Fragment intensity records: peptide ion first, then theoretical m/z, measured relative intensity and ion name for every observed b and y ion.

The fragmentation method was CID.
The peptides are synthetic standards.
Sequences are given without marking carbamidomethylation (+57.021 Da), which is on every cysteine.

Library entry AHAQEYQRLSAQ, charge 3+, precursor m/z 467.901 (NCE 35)
(147.076 11%)(y1) (209.103 1%)(b2) (218.114 14%)(y2) (269.124 1%)(b5²⁺) (280.140 1%)(b3) (305.146 4%)(y3) (350.656 9%)(b6²⁺) (351.698 3%)(y6²⁺)
(408.199 2%)(b4) (414.685 9%)(b7²⁺) (418.230 6%)(y4) (433.230 4%)(y7²⁺) (492.736 18%)(b8²⁺) (497.751 1%)(y8²⁺) (537.242 9%)(b5) (549.278 38%)(b9²⁺)
(561.781 2%)(y9²⁺) (574.331 8%)(y5) (592.794 64%)(b10²⁺) (597.299 2%)(y10²⁺) (628.313 100%)(b11²⁺) (700.305 2%)(b6) (702.389 10%)(y6) (828.363 1%)(b7)
(865.453 1%)(y7) (1097.549 1%)(b9)

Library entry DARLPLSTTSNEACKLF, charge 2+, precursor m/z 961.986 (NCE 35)
(279.170 1%)(y2) (343.172 5%)(b3) (407.265 3%)(y3) (456.257 7%)(b4) (478.264 1%)(b9²⁺) (535.253 1%)(y9²⁺) (553.309 1%)(b5) (567.296 4%)(y4)
(578.801 1%)(b11²⁺) (629.293 1%)(y11²⁺) (638.333 8%)(y5) (643.323 4%)(b12²⁺) (666.393 16%)(b6) (678.841 3%)(b13²⁺) (734.361 3%)(y13²⁺) (753.425 7%)(b7)
(758.857 6%)(b14²⁺) (767.376 2%)(y6) (790.903 1%)(y14²⁺) (822.904 10%)(b15²⁺) (854.473 8%)(b8) (868.954 4%)(y15²⁺) (879.446 100%)(b16²⁺) (881.419 3%)(y7)
(904.472 85%)(y16²⁺) (955.521 1%)(b9) (968.451 1%)(y8) (1042.553 6%)(b10) (1069.498 4%)(y9) (1156.596 8%)(b11) (1170.546 6%)(y10) (1257.578 7%)(y11)
(1285.638 22%)(b12) (1356.675 30%)(b13) (1370.662 1%)(y12) (1467.715 7%)(y13) (1516.706 21%)(b14) (1580.799 3%)(y14) (1644.801 3%)(b15)

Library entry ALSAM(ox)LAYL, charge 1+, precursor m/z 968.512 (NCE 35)
(295.165 1%)(y2) (343.198 1%)(b4) (479.286 3%)(y4) (490.233 15%)(b5) (603.317 16%)(b6) (626.322 5%)(y5) (674.354 62%)(b7) (697.359 2%)(y6)
(784.391 4%)(y7) (837.417 100%)(b8) (897.475 1%)(y8)

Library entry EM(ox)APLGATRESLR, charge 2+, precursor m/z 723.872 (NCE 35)
(277.085 1%)(b2) (288.203 1%)(y2) (348.122 1%)(b3) (375.235 3%)(y3) (381.217 1%)(y6²⁺) (445.175 1%)(b4) (445.246 1%)(y8²⁺) (472.237 1%)(b9²⁺)
(504.278 2%)(y4) (536.758 1%)(b10²⁺) (550.315 4%)(y10²⁺) (558.259 1%)(b5) (580.274 1%)(b11²⁺) (585.833 2%)(y11²⁺) (615.281 1%)(b6) (636.816 1%)(b12²⁺)
(659.351 100%)(y12²⁺) (660.379 26%)(y5) (686.318 1%)(b7) (761.426 1%)(y6) (787.365 1%)(b8) (832.464 1%)(y7) (889.485 1%)(y8) (943.467 1%)(b9)
(1002.569 1%)(y9) (1072.509 2%)(b10) (1099.622 1%)(y10) (1159.541 1%)(b11) (1170.659 1%)(y11) (1272.625 2%)(b12) (1317.694 1%)(y12)

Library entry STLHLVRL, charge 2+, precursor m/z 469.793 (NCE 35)
(132.102 1%)(y1) (189.087 6%)(b2) (220.119 1%)(b4²⁺) (250.681 1%)(y4²⁺) (288.203 19%)(y2) (302.171 1%)(b3) (319.211 100%)(y5²⁺) (326.195 1%)(b6²⁺)
(375.753 69%)(y6²⁺) (387.271 46%)(y3) (404.245 51%)(b7²⁺) (426.277 13%)(y7²⁺) (439.230 28%)(b4) (500.355 70%)(y4) (552.314 20%)(b5) (637.414 64%)(y5)
(651.382 10%)(b6) (750.498 16%)(y6) (807.484 2%)(b7) (851.546 1%)(y7)

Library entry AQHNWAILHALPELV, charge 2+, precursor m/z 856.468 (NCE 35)
(337.162 1%)(b3) (360.213 1%)(y3) (411.206 1%)(b7²⁺) (446.269 1%)(y8²⁺) (451.205 2%)(b4) (457.266 41%)(y4) (536.278 1%)(b9²⁺) (538.329 1%)(y10²⁺)
(570.350 5%)(y5) (571.796 3%)(b10²⁺) (628.338 11%)(b11²⁺) (631.369 1%)(y11²⁺) (637.284 3%)(b5) (641.387 3%)(y6) (676.865 4%)(b12²⁺) (688.390 1%)(y12²⁺)
(708.321 4%)(b6) (741.386 26%)(b13²⁺) (756.920 17%)(y13²⁺) (778.446 8%)(y7) (797.928 58%)(b14²⁺) (821.405 10%)(b7) (891.530 7%)(y8) (934.489 8%)(b8)
(1004.614 4%)(y9) (1071.548 6%)(b9) (1075.651 5%)(y10) (1142.585 11%)(b10) (1255.669 100%)(b11) (1261.730 4%)(y11) (1352.722 1%)(b12) (1375.773 4%)(y12)
(1481.765 1%)(b13) (1512.832 1%)(y13)

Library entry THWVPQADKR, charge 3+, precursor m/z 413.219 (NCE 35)
(120.061 1%)(b2²⁺) (152.111 2%)(y2²⁺) (175.119 4%)(y1) (209.624 1%)(y3²⁺) (213.100 1%)(b3²⁺) (239.114 47%)(b2) (245.143 2%)(y4²⁺) (303.214 13%)(y2)
(309.172 1%)(y5²⁺) (311.161 5%)(b5²⁺) (357.698 41%)(y6²⁺) (375.190 5%)(b6²⁺) (407.233 58%)(y7²⁺) (418.241 1%)(y3) (425.193 7%)(b3) (468.222 1%)(b8²⁺)
(489.278 16%)(y4) (500.272 100%)(y8²⁺) (524.262 15%)(b4) (532.270 1%)(b9²⁺) (568.802 3%)(y9²⁺) (617.337 2%)(y5) (621.314 1%)(b5) (714.389 23%)(y6)
(749.373 1%)(b6) (813.458 1%)(y7) (820.410 1%)(b7) (935.437 2%)(b8)

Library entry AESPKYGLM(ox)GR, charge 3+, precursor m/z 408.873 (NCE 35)
(175.119 1%)(y1) (190.092 1%)(y3²⁺) (201.087 29%)(b2) (232.140 1%)(y2) (246.634 1%)(y4²⁺) (275.144 1%)(y5²⁺) (288.119 6%)(b3) (356.676 1%)(y6²⁺)
(367.179 1%)(b7²⁺) (379.176 5%)(y3) (385.172 1%)(b4) (420.723 2%)(y7²⁺) (423.721 1%)(b8²⁺) (469.250 30%)(y8²⁺) (492.260 1%)(y4) (497.239 1%)(b9²⁺)
(512.766 100%)(y9²⁺) (513.267 56%)(b5) (525.750 1%)(b10²⁺) (549.281 1%)(y5) (577.287 4%)(y10²⁺) (676.330 1%)(b6) (712.345 1%)(y6) (733.352 1%)(b7)

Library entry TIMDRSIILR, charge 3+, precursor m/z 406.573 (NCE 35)
(175.119 5%)(y1) (201.147 1%)(y3²⁺) (215.139 10%)(b2) (257.689 1%)(y4²⁺) (288.203 4%)(y2) (301.205 1%)(y5²⁺) (309.157 1%)(b5²⁺) (346.180 2%)(b3)
(352.673 2%)(b6²⁺) (379.256 3%)(y6²⁺) (401.287 6%)(y3) (409.215 1%)(b7²⁺) (436.769 5%)(y7²⁺) (465.758 2%)(b8²⁺) (502.289 100%)(y8²⁺) (514.371 2%)(y4)
(522.299 1%)(b9²⁺) (558.832 4%)(y9²⁺) (601.403 3%)(y5) (617.308 1%)(b5) (704.340 1%)(b6) (817.424 1%)(b7) (1003.572 1%)(y8)

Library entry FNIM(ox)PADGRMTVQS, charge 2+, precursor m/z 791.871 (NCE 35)
(234.108 2%)(y2) (262.119 9%)(b2) (333.177 2%)(y3) (375.203 14%)(b3) (434.225 1%)(y4) (447.211 1%)(y8²⁺) (522.238 26%)(b4) (531.256 3%)(y10²⁺)
(565.265 2%)(y5) (575.263 1%)(b10²⁺) (604.774 10%)(y11²⁺) (619.291 1%)(b5) (625.786 2%)(b11²⁺) (661.316 16%)(y12²⁺) (675.321 7%)(b12²⁺) (690.328 7%)(b6)
(718.337 2%)(y13²⁺) (721.366 6%)(y6) (739.350 49%)(b13²⁺) (778.388 11%)(y7) (805.355 4%)(b7) (862.376 1%)(b8) (893.415 8%)(y8) (964.452 3%)(y9)
(1018.477 3%)(b9) (1061.504 100%)(y10) (1149.518 3%)(b10) (1208.540 15%)(y11) (1250.566 6%)(b11) (1321.624 3%)(y12) (1349.634 23%)(b12) (1435.667 1%)(y13)